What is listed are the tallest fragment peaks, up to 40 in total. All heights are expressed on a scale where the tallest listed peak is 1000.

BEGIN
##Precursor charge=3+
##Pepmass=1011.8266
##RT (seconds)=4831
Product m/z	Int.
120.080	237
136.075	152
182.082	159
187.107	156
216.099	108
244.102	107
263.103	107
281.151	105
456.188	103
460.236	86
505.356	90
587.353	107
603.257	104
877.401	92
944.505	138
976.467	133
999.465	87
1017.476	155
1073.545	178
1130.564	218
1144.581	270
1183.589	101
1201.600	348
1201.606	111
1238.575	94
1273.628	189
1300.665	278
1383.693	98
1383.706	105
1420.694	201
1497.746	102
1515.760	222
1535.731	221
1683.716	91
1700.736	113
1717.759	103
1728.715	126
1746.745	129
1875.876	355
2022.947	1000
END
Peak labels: 182.082 is y1, 281.151 is y2, 1017.476 is b8, 1130.564 is b9, 1201.600 is b10, 1300.665 is b11, 1515.760 is b13, 999.465 is b8-H2O, 1183.589 is b10-H2O, 1383.706 is b12-H2O, 1497.746 is b13-H2O, 216.099 is a2, 120.080 is imm(F), 136.075 is imm(Y)
Candidate: ENLFFTHQLAVTNPVSNYTTNVFDVY
Match confidence: 90%
Modifications: none | Bond coverage: 7 of 25 | Precursor neutral mass: 3032.458 Da | Peptide ends: one end was not made by the enzyme | Order taken from the database: E1-Q8, T12-N13, P14-D24

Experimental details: Enzyme used for proteolysis: trypsin.